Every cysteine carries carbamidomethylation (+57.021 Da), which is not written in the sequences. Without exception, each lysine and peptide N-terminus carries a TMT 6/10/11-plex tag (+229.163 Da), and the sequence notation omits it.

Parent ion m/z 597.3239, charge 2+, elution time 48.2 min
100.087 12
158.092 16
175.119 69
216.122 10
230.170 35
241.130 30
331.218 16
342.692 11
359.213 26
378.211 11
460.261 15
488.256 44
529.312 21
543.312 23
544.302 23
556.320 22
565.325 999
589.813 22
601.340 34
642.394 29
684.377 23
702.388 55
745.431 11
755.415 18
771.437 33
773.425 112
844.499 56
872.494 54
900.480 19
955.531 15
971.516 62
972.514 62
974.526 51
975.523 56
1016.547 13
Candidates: {"EELTAVM[Oxidation]R": "very high, 99%"}
Theoretical neutral mass: 1192.6325 Da
Bonds covered: 7 of 7
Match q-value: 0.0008
Order not shown by the fragments: none
Peak annotations: 175.12 y1 +R; 359.21 b1 +E; 488.26 b2 +E; 601.34 b3 +L; 702.39 b4 +T; 773.43 b5 +A; 872.49 b6 +V; 158.09 y1-NH3; 529.31 y5-CH4SO; 642.39 y6-CH4SO; 771.44 y7-CH4SO; 684.38 b4-H2O; 755.42 b5-H2O; 955.53 b7-CH4SO; 331.22 a1; 460.26 a2; 745.43 a5; 844.50 a6; 565.33 precursor-CH4SO^2; 230.17 tag ion

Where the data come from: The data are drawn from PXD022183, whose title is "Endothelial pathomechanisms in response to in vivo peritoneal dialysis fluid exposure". Sample species: Homo sapiens. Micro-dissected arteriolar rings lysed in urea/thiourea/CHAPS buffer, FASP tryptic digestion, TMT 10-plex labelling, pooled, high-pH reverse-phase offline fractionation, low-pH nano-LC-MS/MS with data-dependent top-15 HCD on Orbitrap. Digestion enzyme: trypsin. For these measurements the instrument was Q Exactive and fragmentation was done by HCD.